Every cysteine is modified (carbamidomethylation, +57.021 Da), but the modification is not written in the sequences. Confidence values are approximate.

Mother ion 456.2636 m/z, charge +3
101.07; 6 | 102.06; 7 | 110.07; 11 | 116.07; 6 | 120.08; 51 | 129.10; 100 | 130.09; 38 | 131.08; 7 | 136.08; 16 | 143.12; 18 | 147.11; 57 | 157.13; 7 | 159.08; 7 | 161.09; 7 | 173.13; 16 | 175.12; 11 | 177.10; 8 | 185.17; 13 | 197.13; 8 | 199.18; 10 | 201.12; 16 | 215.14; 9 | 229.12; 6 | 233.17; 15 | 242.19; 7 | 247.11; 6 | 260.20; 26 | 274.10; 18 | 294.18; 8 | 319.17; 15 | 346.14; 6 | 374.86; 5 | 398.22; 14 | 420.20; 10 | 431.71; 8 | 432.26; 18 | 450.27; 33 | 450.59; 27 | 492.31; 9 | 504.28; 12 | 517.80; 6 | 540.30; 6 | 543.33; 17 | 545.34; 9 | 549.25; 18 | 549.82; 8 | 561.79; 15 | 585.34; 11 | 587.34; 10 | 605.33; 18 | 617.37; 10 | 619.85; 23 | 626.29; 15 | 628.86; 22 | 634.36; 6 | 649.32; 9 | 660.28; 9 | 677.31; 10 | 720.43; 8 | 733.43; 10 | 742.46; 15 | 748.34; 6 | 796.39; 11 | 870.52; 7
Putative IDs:
* KGFTSLKDMVLK (99%)
Modified residues: none
Calculated mass: 1365.7690 Da
Share of listed intensity explained: 39%
Residues whose order the peaks leave open: G2-F3, T4-L6, D8-V10
Peak identities:
101.07; 6 (unknown) | 102.06; 7 (unknown) | 110.07; 11 (unknown) | 116.07; 6 (unknown) | 120.08; 51 (imm F) | 129.10; 100 (y1-H2O) | 130.09; 38 (y1-NH3) | 131.08; 7 (unknown) | 136.08; 16 (unknown) | 143.12; 18 (unknown) | 147.11; 57 (y1) | 157.13; 7 (unknown) | 159.08; 7 (unknown) | 161.09; 7 (unknown) | 173.13; 16 (unknown) | 175.12; 11 (unknown) | 177.10; 8 (unknown) | 185.17; 13 (unknown) | 197.13; 8 (unknown) | 199.18; 10 (unknown) | 201.12; 16 (unknown) | 215.14; 9 (unknown) | 229.12; 6 (unknown) | 233.17; 15 (unknown) | 242.19; 7 (y2-H2O) | 247.11; 6 (unknown) | 260.20; 26 (y2) | 274.10; 18 (unknown) | 294.18; 8 (unknown) | 319.17; 15 (unknown) | 346.14; 6 (internal-DMV) | 374.86; 5 (unknown) | 398.22; 14 (unknown) | 420.20; 10 (unknown) | 431.71; 8 (unknown) | 432.26; 18 (unknown) | 450.27; 33 (unknown) | 450.59; 27 (prec-NH3 3+) | 492.31; 9 (unknown) | 504.28; 12 (unknown) | 517.80; 6 (y9 2+) | 540.30; 6 (unknown) | 543.33; 17 (unknown) | 545.34; 9 (unknown) | 549.25; 18 (unknown) | 549.82; 8 (unknown) | 561.79; 15 (unknown) | 585.34; 11 (unknown) | 587.34; 10 (unknown) | 605.33; 18 (y5) | 617.37; 10 (unknown) | 619.85; 23 (y11 2+) | 626.29; 15 (unknown) | 628.86; 22 (unknown) | 634.36; 6 (b6) | 649.32; 9 (unknown) | 660.28; 9 (unknown) | 677.31; 10 (unknown) | 720.43; 8 (unknown) | 733.43; 10 (y6) | 742.46; 15 (unknown) | 748.34; 6 (unknown) | 796.39; 11 (unknown) | 870.52; 7 (unknown)

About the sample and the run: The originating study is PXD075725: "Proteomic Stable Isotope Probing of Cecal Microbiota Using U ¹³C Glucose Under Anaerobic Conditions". The sample: organism: mouse cecal microbiota; treatment: 100% U-13C glucose labelling; medium: deoxygenated M9 medium with 0.3 g/L sodium thioglycolate; setting: anaerobic incubation. Proteins were proteolysed with trypsin. The instrument was Orbitrap Fusion Lumos, and the fragmentation method was HCD.